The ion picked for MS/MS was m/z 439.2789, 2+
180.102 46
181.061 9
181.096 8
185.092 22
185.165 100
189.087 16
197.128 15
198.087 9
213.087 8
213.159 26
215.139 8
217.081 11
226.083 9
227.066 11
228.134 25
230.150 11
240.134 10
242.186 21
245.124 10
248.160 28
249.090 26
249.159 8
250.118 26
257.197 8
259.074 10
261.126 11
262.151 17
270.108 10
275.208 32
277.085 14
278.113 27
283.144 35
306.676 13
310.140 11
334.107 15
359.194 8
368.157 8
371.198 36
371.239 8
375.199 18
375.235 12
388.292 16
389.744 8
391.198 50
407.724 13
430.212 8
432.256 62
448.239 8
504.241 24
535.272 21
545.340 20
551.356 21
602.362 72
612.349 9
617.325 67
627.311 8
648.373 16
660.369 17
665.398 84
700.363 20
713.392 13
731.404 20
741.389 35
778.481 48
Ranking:
* VLNYLKK | 99%
Modified residues: none
Elemental formula: C42H72N10O10
Monoisotopic mass: 876.5433 Da
Precursor error: -0.0 ppm
Intensity explained: 29%
Bonds covered: 5 of 6
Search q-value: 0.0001
Source protein: Small ribosomal subunit protein uS15 (rpsO, Q8KFS7)
Species: Chlorobaculum tepidum
Ion assignments:
180.102 46 none
181.061 9 none
181.096 8 none
185.092 22 none
185.165 100 a2
189.087 16 none
197.128 15 none
198.087 9 none
213.087 8 none
213.159 26 b2
215.139 8 none
217.081 11 none
226.083 9 none
227.066 11 none
228.134 25 none
230.150 11 none
240.134 10 none
242.186 21 none
245.124 10 none
248.160 28 none
249.090 26 none
249.159 8 none
250.118 26 none
257.197 8 y2-H2O
259.074 10 none
261.126 11 none
262.151 17 none
270.108 10 none
275.208 32 y2
277.085 14 none
278.113 27 none
283.144 35 none
306.676 13 none
310.140 11 none
334.107 15 none
359.194 8 none
368.157 8 none
371.198 36 none
371.239 8 none
375.199 18 none
375.235 12 none
388.292 16 y3
389.744 8 y6(2+)
391.198 50 int(LNY)
407.724 13 none
430.212 8 none
432.256 62 none
448.239 8 none
504.241 24 none
535.272 21 none
545.340 20 none
551.356 21 y4
602.362 72 none
612.349 9 none
617.325 67 none
627.311 8 none
648.373 16 y5-NH3
660.369 17 none
665.398 84 y5
700.363 20 none
713.392 13 none
731.404 20 none
741.389 35 none
778.481 48 y6
Further peaks fit a co-eluting peptide: M(ox)EGLGISR (2+), giving y2 at 262.151, b2 at 277.085, b3 at 334.107, y3 at 375.235, y4 at 432.256, y5 at 545.340, y6 at 602.362, y7 at 731.404

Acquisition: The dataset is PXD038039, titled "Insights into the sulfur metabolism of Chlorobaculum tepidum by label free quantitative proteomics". The biological material was derived from Chlorobaculum tepidum TLS. enzyme=trypsin. Fragment ions were generated by HCD.